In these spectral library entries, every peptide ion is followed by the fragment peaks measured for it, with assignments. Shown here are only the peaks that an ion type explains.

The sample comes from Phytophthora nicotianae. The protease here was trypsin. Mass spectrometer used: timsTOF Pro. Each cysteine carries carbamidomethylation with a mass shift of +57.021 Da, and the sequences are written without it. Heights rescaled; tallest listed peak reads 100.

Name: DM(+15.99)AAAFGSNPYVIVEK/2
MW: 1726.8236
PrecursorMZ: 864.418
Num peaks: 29
334.106 5 b3
375.226 6 y3
377.150 1 a4
405.151 6 b4
412.181 1 b5-CH4SO
448.188 2 a5
476.184 17 b5
488.311 5 y4
595.255 5 a6
605.239 3 b6-H2O
623.250 16 b6
653.337 3 y12-H2O²⁺
680.269 4 b7
767.302 3 b8
847.493 3 y7
855.905 9 prec-NH3²⁺
881.347 4 b9
961.535 2 y8
1048.571 4 y9
1087.578 2 y10-H2O
1105.593 31 y10
1141.462 2 b11
1252.658 21 y11
1323.708 2 y12
1394.736 2 y13
1452.692 2 b14
1465.770 7 y14
1563.732 19 b15-H2O
1727.824 100 prec
P(correct): 99%

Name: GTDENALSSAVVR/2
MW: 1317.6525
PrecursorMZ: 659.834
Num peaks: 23
217.083 3 int(TD)
373.259 8 y3
385.143 5 b4-H2O
444.298 4 y4
500.164 11 b5-NH3
517.187 2 b5
523.283 2 y10²⁺
531.326 18 y5
570.228 5 b6-H2O
571.199 12 b6-NH3
588.230 16 b6
618.361 100 y6
683.301 6 b7-H2O
684.289 10 b7-NH3
701.318 8 b7
713.433 2 y7-H2O
731.444 91 y7
784.472 1 y8-H2O
802.478 46 y8
899.491 5 y9-NH3
916.527 33 y9
1045.571 6 y10
1160.584 2 y11
P(correct): 99%

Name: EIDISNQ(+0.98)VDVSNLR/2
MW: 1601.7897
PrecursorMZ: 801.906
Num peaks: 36
288.201 3 y2
340.153 11 b3-H2O
358.163 20 b3
402.246 6 y3
443.253 11 a4
453.236 5 b4-H2O
471.248 18 b4
489.278 28 y4
540.273 13 b5-H2O
558.279 15 b5
588.348 22 y5
614.816 2 y11-NH3²⁺
654.310 9 b6-H2O
672.326 7 b6
703.377 64 y6
737.378 3 y13²⁺
783.358 14 b7-H2O
792.897 8 prec-H2O²⁺
882.422 3 b8-H2O
883.406 11 b8-NH3
900.431 18 b8
913.479 4 y8-H2O
931.491 25 y8
997.451 3 b9-H2O
1015.472 6 b9
1027.523 6 y9-H2O
1045.528 50 y9
1096.530 4 b10-H2O
1114.538 5 b10
1115.541 12 y10-NH3
1132.565 100 y10
1201.566 2 b11
1245.646 25 y11
1315.607 4 b12
1342.666 2 y12-H2O
1360.678 38 y12
P(correct): 98%

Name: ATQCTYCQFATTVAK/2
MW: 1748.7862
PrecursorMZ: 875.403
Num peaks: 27
283.139 4 b3-H2O
301.149 2 b3
317.217 2 y3
418.269 7 y4
433.187 2 a4
461.182 7 b4
519.317 9 y5
562.230 3 b5
590.353 10 y6
707.284 5 b6-H2O
708.274 7 b6-NH3
725.329 6 y12²⁺
737.422 11 y7
865.482 15 y8
866.393 9 prec-H2O²⁺
885.328 2 b7
1013.382 1 b8
1025.507 31 y9
1160.468 6 b9
1188.592 24 y10
1231.479 2 b10
1289.634 19 y11
1415.600 1 b12-H2O
1449.656 15 y12
1577.714 61 y13
1661.752 4 y14-NH3
1749.791 100 prec
P(correct): 99%

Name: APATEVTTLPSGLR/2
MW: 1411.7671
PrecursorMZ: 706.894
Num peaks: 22
452.215 2 b5-H2O
470.229 3 b5
529.310 7 y5
541.301 2 a6
551.281 1 b6-H2O
569.296 5 b6
642.393 6 y6
652.335 2 b7-H2O
670.344 1 b7
743.445 7 y7
753.377 2 b8-H2O
771.388 1 b8
844.491 16 y8
866.466 2 b9-H2O
884.477 3 b9
943.563 10 y9
1072.608 6 y10
1173.651 4 y11
1244.694 4 y12
1323.726 3 y13-H2O
1341.741 10 y13
1412.780 100 prec
P(correct): 99%